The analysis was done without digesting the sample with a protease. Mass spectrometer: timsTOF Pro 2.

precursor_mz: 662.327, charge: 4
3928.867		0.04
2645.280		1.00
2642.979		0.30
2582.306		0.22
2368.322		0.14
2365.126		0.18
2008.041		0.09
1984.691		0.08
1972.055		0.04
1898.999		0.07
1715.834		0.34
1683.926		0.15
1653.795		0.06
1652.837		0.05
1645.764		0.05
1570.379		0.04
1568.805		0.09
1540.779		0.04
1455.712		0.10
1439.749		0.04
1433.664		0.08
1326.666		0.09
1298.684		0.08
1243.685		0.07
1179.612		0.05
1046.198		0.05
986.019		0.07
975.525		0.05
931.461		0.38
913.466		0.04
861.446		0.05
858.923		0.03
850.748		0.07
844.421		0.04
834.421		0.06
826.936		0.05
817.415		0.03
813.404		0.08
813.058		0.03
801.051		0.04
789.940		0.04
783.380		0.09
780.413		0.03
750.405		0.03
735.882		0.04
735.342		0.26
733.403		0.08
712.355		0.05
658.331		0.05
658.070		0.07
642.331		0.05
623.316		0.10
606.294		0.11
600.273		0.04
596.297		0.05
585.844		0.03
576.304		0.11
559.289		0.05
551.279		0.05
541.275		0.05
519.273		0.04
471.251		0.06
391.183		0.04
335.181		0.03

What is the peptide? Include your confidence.
- PLAPKDQKDWFIEM[Oxidation]PVESKKDE 0.99

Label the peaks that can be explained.
391.183	y3
519.273	y4
606.294	y5
735.342	y6
834.421	y7
931.461	y8
1653.795	y13
2365.126	y19
750.405	b7
1179.612	b10
1326.666	b11
1439.749	b12
1568.805	b13
1715.834	b14
817.415	y7-NH3
913.466	y8-H2O
733.403	b7-NH3
975.525	b9-H2O
1298.684	a11
658.070	parent-NH3⁴⁺
712.355	int PKDQKD
658.331	parent-NH3⁴⁺+i

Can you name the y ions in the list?
y3, y4, y5, y6, y7, y8, y13 and y19.

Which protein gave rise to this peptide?
Microtubule-associated protein 2 (Map2, P15146), residues 256 to 277.

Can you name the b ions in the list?
b7, b10, b11, b12, b13 and b14.